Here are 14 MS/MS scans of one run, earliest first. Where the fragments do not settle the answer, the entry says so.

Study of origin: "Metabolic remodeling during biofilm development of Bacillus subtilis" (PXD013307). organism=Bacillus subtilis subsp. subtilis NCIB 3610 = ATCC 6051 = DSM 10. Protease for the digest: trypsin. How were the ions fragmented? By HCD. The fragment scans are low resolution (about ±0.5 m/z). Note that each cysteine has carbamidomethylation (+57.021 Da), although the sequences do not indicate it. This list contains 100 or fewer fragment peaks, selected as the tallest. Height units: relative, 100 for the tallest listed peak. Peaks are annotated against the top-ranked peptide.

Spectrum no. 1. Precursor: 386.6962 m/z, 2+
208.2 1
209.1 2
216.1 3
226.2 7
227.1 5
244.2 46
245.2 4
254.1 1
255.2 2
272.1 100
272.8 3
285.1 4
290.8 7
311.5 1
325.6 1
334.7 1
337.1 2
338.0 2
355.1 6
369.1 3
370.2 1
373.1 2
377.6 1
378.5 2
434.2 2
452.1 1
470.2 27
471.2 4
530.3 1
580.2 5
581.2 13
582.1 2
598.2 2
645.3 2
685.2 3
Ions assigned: 244.2 = y(2) | 470.2 = y(4) | 685.2 = y(6) | 226.2 = y(2)-H2O | 355.1 = y(3)-H2O | 580.2 = y(5)-H2O | 581.2 = y(5)-NH3 | 285.1 = b(3)-H2O | 471.2 = y(4) M+1 | 582.1 = y(5)-NH3 M+1
Likeliest peptide: SSQPEPK (confidence 0.95)
Residues whose order the peaks leave open: S2-Q3, P4-E5, P6-K7

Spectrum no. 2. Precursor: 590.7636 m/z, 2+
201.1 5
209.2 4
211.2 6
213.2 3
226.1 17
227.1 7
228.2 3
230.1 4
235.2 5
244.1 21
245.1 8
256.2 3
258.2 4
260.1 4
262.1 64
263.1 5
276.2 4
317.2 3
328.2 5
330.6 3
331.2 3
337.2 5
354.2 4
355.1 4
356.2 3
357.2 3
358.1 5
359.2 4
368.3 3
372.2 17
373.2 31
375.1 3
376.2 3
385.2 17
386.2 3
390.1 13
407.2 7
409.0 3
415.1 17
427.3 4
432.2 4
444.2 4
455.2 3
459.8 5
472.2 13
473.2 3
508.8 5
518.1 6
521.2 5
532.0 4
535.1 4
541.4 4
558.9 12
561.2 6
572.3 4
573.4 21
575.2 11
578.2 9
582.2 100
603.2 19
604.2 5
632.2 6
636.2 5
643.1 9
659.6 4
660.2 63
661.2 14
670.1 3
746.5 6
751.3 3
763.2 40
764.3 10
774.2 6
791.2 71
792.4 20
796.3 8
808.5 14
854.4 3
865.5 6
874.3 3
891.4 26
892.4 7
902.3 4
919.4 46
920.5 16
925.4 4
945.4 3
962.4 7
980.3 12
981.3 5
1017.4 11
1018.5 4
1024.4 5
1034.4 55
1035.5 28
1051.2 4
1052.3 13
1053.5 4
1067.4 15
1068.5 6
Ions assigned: 276.2 = y(2) | 407.2 = y(3) | 535.1 = y(4) | 636.2 = y(5) | 751.3 = y(6) | 865.5 = y(7) | 980.3 = y(8) | 1067.4 = y(9) | 201.1 = b(2) | 774.2 = b(7) | 1034.4 = b(9) | 258.2 = y(2)-H2O | 390.1 = y(3)-NH3 | 962.4 = y(8)-H2O | 1017.4 = b(9)-NH3 | 582.2 = p-H2O(2+) | 981.3 = y(8) M+1 | 1018.5 = b(9)-NH3 M+1 | 1035.5 = b(9) M+1 | 1068.5 = y(9) M+1
Likeliest peptide: LSDNDTQMEK (confidence 0.90)
Residues whose order the peaks leave open: none

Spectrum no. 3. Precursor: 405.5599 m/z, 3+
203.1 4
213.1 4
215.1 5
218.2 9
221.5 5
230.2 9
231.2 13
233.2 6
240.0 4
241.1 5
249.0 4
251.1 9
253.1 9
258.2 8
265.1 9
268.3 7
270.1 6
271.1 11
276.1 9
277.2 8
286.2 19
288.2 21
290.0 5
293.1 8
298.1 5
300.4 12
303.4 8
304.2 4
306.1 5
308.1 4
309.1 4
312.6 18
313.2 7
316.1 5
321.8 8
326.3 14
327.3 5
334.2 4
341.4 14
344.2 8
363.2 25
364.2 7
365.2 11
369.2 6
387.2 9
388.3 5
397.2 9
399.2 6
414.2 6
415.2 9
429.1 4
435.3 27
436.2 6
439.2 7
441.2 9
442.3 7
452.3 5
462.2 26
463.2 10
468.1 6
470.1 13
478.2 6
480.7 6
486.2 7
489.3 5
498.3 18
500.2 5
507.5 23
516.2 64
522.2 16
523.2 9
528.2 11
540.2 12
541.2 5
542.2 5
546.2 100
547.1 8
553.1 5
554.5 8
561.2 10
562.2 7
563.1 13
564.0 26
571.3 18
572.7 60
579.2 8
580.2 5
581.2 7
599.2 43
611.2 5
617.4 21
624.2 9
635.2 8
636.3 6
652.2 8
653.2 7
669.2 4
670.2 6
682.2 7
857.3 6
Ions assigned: no ion series assigned
Likeliest peptide: unidentified

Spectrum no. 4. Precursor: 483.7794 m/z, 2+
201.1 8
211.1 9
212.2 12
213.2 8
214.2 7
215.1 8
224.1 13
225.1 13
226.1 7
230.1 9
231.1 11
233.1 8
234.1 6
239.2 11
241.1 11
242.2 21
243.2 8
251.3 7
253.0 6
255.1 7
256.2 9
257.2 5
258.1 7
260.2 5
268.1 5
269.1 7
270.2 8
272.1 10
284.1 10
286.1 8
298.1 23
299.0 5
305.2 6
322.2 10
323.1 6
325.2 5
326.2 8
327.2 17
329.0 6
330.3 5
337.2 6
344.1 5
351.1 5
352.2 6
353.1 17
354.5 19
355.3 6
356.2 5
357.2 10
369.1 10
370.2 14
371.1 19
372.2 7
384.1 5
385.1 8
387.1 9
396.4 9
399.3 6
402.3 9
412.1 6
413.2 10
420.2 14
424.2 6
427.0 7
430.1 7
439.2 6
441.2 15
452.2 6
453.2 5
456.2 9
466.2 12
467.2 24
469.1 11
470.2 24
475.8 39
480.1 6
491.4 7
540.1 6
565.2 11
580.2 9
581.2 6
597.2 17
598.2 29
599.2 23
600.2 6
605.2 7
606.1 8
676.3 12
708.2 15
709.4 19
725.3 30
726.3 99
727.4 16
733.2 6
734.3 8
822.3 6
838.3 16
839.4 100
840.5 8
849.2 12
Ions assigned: 322.2 = y(2) | 469.1 = y(3) | 597.2 = y(4) | 725.3 = y(5) | 838.3 = y(6) | 242.2 = b(2) | 370.2 = b(3) | 452.2 = y(3)-NH3 | 580.2 = y(4)-NH3 | 708.2 = y(5)-NH3 | 224.1 = b(2)-H2O | 352.2 = b(3)-H2O | 353.1 = b(3)-NH3
Likeliest peptide: KLQQFFR (confidence 0.90)
Residues whose order the peaks leave open: F6-R7

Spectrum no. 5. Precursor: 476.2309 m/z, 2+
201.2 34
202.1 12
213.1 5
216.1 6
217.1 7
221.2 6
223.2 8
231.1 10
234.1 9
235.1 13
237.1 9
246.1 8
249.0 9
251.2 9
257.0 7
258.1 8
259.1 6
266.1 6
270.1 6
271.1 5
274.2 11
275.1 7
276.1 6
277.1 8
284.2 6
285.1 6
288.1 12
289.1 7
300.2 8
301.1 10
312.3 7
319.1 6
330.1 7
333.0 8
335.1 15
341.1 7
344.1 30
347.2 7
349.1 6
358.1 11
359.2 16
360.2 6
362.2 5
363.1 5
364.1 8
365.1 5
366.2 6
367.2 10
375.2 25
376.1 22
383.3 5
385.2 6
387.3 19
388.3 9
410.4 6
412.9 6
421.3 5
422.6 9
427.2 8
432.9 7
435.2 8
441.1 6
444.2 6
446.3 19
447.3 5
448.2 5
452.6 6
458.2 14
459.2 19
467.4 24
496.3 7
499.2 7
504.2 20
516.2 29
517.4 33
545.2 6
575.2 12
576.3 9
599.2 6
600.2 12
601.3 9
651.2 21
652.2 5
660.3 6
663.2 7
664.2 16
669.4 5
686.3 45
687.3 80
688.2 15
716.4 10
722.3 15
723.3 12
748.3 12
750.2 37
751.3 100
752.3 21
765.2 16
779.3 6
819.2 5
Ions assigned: 288.1 = y(2) | 375.2 = y(3) | 504.2 = y(4) | 651.2 = y(5) | 765.2 = y(6) | 301.1 = b(3) | 664.2 = b(6) | 270.1 = y(2)-H2O | 358.1 = y(3)-NH3 | 748.3 = y(6)-NH3 | 467.4 = p-H2O(2+) | 652.2 = y(5) M+1
Likeliest peptide: DANFESLR (confidence 0.70); or anything else (confidence 0.30)

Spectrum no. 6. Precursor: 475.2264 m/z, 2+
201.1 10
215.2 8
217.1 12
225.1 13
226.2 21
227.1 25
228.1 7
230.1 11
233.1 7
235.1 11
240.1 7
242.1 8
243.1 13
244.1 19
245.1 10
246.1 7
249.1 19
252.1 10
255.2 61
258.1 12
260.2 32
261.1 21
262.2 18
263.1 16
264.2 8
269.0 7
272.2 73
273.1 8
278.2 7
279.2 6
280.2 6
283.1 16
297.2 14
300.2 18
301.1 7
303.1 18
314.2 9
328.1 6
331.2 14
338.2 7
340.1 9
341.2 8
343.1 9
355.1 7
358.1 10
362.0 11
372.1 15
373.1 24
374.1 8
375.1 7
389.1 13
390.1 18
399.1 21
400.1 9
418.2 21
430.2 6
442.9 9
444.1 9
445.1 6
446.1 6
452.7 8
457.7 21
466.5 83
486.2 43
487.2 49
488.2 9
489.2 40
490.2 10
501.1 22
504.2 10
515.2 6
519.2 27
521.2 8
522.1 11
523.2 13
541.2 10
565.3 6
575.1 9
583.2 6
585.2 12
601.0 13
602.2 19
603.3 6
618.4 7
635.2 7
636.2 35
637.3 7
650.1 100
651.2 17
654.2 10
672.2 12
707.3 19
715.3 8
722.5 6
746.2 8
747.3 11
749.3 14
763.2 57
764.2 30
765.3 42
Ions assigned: 390.1 = y(3) | 519.2 = y(4) | 260.2 = y(4)(2+) | 650.1 = y(5) | 763.2 = y(6) | 300.2 = b(2) | 746.2 = y(6)-NH3 | 272.2 = a(2) | 466.5 = p-H2O(2+) | 651.2 = y(5) M+1 | 764.2 = y(6) M+1
Likeliest peptide: WLMEQDK (confidence 0.80); or anything else (confidence 0.20)

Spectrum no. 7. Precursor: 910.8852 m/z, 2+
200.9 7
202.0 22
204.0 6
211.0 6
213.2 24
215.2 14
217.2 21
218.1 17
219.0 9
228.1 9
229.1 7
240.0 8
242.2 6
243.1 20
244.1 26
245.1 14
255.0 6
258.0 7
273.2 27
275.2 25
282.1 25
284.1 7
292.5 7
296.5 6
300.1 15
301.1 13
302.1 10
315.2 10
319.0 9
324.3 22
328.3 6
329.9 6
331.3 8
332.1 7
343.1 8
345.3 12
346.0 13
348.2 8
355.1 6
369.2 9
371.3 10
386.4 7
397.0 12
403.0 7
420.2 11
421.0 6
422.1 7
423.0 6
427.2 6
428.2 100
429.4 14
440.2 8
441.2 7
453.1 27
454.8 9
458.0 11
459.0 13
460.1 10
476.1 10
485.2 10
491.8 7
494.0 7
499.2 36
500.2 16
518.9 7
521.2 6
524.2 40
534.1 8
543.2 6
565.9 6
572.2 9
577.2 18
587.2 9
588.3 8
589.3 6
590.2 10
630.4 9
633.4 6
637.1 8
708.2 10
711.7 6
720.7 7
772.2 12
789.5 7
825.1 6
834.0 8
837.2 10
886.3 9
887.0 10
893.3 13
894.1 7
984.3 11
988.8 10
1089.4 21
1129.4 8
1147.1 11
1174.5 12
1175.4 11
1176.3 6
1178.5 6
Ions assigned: no ion series assigned
Likeliest peptide: none found

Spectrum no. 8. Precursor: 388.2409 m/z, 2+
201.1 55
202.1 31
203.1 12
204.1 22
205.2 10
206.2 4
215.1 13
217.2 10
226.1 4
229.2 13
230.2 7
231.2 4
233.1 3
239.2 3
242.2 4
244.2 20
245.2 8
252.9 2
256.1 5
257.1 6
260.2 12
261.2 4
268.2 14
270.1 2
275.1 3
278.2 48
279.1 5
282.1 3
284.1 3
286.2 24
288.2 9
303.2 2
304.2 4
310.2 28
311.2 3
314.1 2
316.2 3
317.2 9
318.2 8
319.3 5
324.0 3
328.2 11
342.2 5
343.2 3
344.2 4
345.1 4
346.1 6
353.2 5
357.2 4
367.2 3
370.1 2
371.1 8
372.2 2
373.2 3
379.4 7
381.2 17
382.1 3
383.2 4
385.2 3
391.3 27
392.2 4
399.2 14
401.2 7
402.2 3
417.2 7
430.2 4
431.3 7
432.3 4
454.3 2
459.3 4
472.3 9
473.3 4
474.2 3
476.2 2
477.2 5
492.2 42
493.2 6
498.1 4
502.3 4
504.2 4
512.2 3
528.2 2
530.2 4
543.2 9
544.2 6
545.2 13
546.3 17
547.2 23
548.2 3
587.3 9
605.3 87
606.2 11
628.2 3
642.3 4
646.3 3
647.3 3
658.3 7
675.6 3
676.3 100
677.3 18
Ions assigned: 278.2 = y(2) | 391.3 = y(3) | 492.2 = y(4) | 605.3 = y(5) | 676.3 = y(6) | 284.1 = b(3) | 385.2 = b(4) | 587.3 = y(5)-H2O | 367.2 = b(4)-H2O | 256.1 = a(3) | 392.2 = y(3) M+1 | 493.2 = y(4) M+1 | 606.2 = y(5) M+1 | 677.3 = y(6) M+1
Likeliest peptide: VALTLMK (confidence 0.80); or anything else (confidence 0.20)

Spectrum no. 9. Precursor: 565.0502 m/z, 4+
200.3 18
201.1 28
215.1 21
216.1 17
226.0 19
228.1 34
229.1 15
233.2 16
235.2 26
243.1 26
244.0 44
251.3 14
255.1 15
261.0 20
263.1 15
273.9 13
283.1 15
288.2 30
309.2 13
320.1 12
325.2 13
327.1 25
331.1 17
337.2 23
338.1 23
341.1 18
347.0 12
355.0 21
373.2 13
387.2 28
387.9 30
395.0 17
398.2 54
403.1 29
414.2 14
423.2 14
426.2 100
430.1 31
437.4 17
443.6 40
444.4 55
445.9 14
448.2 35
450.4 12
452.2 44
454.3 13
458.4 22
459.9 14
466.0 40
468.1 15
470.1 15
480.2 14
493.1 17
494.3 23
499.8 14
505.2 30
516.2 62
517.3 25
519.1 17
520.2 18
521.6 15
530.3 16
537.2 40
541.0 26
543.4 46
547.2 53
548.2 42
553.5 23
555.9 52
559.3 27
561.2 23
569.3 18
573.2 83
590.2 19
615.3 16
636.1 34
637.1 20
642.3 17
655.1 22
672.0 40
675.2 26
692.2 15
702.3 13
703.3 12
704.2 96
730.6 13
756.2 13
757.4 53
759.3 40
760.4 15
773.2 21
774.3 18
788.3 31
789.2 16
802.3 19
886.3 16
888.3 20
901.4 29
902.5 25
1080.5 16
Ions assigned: no ion series assigned
Likeliest peptide: no reliable match

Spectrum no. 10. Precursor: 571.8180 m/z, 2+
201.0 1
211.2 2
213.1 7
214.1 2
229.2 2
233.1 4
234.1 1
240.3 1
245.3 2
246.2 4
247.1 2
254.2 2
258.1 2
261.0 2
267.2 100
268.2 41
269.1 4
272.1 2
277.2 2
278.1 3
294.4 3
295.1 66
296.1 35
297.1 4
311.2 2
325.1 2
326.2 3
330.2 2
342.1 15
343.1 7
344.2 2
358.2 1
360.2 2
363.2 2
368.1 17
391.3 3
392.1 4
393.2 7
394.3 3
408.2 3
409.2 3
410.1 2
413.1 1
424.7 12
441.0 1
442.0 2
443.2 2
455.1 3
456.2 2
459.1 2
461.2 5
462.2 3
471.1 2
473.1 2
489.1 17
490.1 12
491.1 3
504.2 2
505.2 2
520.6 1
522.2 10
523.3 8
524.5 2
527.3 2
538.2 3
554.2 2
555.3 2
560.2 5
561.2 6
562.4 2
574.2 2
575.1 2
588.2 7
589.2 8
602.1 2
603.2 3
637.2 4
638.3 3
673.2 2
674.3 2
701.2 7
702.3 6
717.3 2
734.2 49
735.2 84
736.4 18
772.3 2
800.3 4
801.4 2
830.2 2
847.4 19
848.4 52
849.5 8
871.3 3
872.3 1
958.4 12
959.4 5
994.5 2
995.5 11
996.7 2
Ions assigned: 278.1 = y(2) | 391.3 = y(3) | 538.2 = y(4) | 701.2 = y(5) | 800.3 = y(6) | 871.3 = y(7) | 958.4 = y(8) | 272.1 = b(3) | 261.0 = y(2)-NH3 | 734.2 = b(7)-H2O | 847.4 = b(8)-H2O | 801.4 = y(6) M+1 | 872.3 = y(7) M+1 | 959.4 = y(8) M+1
Likeliest peptide: ALSAVYFLMK (confidence 0.90)
Residues whose order the peaks leave open: A1-L2, M9-K10

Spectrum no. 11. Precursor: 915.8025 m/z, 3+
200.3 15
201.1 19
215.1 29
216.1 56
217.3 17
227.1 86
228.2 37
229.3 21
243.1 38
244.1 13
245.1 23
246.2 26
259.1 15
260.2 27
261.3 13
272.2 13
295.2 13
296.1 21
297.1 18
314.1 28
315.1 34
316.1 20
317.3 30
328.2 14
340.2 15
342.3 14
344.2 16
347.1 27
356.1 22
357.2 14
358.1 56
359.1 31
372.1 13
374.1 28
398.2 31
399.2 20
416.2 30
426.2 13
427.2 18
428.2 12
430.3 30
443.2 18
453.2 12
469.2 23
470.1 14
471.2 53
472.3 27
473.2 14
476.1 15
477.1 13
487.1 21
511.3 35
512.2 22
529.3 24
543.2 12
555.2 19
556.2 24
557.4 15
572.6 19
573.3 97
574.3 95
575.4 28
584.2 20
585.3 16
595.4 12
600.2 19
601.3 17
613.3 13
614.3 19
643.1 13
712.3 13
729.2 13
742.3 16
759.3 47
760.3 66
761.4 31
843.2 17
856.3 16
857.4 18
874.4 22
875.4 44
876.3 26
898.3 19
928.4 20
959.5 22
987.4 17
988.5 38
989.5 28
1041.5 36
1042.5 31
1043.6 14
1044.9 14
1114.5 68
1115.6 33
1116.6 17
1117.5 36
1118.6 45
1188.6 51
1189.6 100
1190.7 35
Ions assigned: no ion series assigned
Likeliest peptide: no confident match

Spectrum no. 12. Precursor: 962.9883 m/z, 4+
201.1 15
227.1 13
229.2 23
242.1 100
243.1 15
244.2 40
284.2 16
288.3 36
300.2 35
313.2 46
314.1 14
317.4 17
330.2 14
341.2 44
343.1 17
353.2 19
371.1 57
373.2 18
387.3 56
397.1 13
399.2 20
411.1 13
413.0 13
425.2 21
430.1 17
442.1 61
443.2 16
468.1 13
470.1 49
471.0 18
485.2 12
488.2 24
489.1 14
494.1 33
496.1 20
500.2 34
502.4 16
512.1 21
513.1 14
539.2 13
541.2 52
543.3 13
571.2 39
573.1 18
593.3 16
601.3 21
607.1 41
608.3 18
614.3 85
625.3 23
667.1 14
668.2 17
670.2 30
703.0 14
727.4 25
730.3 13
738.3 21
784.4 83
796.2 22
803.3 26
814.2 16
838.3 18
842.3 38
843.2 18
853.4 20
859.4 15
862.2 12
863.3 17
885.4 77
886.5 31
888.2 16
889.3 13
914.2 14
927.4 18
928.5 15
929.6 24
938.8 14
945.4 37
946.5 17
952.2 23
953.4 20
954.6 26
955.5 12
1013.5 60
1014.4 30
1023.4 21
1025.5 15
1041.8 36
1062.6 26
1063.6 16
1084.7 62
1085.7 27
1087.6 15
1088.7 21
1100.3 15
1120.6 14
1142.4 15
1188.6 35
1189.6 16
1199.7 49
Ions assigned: no ion series assigned
Likeliest peptide: no reliable match

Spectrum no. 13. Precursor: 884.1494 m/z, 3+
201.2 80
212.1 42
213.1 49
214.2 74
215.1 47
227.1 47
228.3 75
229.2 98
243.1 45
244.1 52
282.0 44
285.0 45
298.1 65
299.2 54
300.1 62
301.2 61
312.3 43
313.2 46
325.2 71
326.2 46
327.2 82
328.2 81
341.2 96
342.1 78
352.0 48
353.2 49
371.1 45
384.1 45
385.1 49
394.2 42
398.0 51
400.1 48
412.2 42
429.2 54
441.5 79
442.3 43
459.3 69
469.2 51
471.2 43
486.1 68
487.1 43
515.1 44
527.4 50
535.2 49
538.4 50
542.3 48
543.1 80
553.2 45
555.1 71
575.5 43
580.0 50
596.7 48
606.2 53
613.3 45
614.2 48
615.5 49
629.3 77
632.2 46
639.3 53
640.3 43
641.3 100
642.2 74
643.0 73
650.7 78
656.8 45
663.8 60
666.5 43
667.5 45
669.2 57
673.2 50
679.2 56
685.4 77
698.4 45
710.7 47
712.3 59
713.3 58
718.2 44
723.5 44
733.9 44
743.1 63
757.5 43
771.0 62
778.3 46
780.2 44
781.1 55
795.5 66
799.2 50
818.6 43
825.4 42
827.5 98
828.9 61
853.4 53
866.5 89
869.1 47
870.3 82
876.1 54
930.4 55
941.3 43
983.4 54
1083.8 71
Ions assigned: no ion series assigned
Likeliest peptide: unknown

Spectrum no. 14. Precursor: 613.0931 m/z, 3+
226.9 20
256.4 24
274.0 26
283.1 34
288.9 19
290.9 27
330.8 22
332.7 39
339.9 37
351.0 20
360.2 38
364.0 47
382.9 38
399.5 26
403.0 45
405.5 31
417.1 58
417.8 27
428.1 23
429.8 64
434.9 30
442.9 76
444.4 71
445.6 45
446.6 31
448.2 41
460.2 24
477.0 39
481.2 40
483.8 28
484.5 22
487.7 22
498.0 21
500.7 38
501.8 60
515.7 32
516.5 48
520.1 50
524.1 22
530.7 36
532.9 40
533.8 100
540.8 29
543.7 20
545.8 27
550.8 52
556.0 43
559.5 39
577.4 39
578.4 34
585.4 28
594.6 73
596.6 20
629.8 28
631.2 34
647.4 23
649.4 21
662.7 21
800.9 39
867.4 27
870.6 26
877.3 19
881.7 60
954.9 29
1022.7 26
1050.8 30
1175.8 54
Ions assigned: no ion series assigned
Likeliest peptide: no peptide assigned